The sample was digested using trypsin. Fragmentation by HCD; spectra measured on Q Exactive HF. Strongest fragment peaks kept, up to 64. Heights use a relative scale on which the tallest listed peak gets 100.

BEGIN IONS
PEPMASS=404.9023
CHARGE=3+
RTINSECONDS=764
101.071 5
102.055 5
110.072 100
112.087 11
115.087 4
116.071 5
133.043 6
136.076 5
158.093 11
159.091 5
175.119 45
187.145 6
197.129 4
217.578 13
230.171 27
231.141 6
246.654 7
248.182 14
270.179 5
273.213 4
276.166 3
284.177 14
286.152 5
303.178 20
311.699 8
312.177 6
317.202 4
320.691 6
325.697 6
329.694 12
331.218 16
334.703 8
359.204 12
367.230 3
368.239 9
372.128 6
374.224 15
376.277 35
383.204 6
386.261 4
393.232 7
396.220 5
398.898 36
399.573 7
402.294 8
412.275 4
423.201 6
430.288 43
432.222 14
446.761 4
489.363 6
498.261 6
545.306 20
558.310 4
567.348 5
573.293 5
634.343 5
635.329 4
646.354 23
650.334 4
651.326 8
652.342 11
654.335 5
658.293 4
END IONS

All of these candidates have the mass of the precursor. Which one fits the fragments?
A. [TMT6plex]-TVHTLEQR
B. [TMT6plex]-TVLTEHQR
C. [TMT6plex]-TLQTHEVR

Option A, [TMT6plex]-TVHTLEQR.

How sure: secure, 99%
Ions assigned: 101.071 = Imm-Q, 102.055 = Imm-E, 110.072 = Imm-H, 112.087 = Imm-R-NH3, 158.093 = y1-NH3, 175.119 = y1, 230.171 = whole tag, 284.177 = b3++, 286.152 = y2-NH3, 303.178 = y2, 325.697 = b4-H2O++, 331.218 = b1, 334.703 = b4++, 383.204 = y6-H2O++, 398.898 = parent-H2O+++, 402.294 = a2, 412.275 = b2-H2O, 430.288 = b2, 432.222 = y3, 446.761 = b6-H2O++, 545.306 = y4, 567.348 = b3, 646.354 = y5